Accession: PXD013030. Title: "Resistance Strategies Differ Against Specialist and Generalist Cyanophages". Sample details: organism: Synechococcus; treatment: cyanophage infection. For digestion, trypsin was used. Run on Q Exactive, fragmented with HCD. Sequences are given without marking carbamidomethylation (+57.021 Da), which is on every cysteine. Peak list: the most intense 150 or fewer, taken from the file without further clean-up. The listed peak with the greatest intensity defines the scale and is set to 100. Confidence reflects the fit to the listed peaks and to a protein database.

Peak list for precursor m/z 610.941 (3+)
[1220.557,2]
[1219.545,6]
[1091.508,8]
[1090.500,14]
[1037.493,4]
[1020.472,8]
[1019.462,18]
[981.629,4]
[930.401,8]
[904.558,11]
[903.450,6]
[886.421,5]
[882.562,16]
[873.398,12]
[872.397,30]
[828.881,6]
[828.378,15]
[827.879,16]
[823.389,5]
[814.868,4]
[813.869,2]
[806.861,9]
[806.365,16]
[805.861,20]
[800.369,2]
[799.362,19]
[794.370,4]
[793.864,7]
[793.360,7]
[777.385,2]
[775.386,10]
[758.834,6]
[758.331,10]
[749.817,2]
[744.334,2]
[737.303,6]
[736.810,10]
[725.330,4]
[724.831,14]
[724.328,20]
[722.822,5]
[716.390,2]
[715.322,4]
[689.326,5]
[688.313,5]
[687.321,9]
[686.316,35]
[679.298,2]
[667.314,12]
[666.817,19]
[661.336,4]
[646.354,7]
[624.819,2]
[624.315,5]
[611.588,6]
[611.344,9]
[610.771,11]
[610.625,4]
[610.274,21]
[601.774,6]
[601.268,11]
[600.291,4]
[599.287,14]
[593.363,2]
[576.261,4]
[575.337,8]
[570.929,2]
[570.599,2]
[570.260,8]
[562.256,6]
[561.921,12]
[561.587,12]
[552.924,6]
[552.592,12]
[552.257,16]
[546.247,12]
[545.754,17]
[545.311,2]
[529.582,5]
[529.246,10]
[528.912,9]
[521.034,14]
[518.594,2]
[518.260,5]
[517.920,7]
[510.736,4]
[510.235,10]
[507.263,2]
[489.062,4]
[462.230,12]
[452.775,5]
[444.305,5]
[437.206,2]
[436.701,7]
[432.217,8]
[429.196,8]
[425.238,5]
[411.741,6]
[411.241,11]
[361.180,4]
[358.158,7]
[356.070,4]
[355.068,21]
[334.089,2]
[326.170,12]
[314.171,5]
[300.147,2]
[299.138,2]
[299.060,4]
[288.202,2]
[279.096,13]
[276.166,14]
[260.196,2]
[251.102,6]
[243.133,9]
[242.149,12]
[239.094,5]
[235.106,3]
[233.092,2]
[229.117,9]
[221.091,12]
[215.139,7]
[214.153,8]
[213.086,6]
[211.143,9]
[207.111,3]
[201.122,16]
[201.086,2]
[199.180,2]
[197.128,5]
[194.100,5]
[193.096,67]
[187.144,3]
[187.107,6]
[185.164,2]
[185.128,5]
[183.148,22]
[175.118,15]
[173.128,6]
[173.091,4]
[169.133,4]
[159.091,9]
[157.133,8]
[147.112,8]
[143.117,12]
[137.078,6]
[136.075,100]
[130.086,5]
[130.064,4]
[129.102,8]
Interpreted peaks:
y1 +R: 175.118
y2 +T: 276.166
y4 +GE: 462.230
y5 +H: 599.287
y5++: 300.147
y6 +S: 686.316
y7 +W: 872.397
y7++: 436.701
y8 +F: 1019.462
y8++: 510.235
y9 +A: 1090.500
y9++: 545.754
y10 +E: 1219.545
y11++ +L: 666.817
y12++ +D: 724.328
y13++ +Y: 805.861
b2 +GY: 221.091
y10-H2O++: 601.268
y12-H2O++: 715.322
a2: 193.096
internal-EA-CO: 173.091
internal-EA: 201.086
internal-DL-CO: 201.122
internal-LE-CO: 215.139
internal-DL: 229.117
internal-LE: 243.133
internal-YD-CO: 251.102
internal-YD: 279.096
internal-LEA: 314.171
internal-DLE: 358.158
internal-DLEA: 429.196
immonium Y: 136.075
immonium W: 159.091
immonium Y iso1: 137.078
a2 iso1: 194.100
y7++ iso1: 437.206
y8++ iso1: 510.736
y5 iso1: 600.291
y10-H2O++ iso1: 601.774
y11++ iso1: 667.314
y6 iso1: 687.321
y12++ iso1: 724.831
y12++ iso2: 725.330
y13++ iso1: 806.365
y13++ iso2: 806.861
y7 iso1: 873.398
y8 iso1: 1020.472
y9 iso1: 1091.508
y10 iso1: 1220.557
Possible peptides: {"GYYDLEAFWSHGETR": "99%"}
Modified residues: none
Formula: C84H111N21O26
Monoisotopic mass: 1829.8009 Da
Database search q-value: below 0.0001
Measured neutral mass: 1829.801 Da